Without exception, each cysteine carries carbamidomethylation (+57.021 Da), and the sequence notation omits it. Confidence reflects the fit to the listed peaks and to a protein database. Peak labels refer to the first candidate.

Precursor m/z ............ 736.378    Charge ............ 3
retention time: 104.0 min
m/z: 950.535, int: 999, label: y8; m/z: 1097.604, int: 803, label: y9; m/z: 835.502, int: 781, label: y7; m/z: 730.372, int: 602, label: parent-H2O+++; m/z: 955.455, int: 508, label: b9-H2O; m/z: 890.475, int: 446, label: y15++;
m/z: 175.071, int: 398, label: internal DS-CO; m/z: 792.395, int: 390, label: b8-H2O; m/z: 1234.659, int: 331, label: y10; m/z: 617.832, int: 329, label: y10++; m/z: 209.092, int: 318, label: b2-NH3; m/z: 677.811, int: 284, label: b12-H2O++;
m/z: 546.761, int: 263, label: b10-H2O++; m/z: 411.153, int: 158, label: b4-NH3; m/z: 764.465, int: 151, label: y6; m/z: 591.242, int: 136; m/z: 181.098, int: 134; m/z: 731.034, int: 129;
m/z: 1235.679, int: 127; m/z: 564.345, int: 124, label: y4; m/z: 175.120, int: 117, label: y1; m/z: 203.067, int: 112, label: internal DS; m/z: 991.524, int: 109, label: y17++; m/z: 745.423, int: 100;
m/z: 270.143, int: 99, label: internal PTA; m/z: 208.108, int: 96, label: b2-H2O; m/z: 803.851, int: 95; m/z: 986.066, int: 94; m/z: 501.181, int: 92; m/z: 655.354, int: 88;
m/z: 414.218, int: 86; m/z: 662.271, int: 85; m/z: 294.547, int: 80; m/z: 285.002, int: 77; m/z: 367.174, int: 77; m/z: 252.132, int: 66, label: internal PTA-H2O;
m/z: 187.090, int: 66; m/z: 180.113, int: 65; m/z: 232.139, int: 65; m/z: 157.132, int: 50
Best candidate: QPDSPTALYHFN[Deamidated]ASLYLLR, probability 99%
Mods: deamidation on N12 | Molecular formula: C102H151N25O30 | Calculated mass: 2206.1059 Da | Intensity explained: 82% | Cleavages seen: 9 of 18 | Neutral mass: 2206.112 Da

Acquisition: The sample is from Homo sapiens. Digest: trypsin. Which fragmentation method? HCD.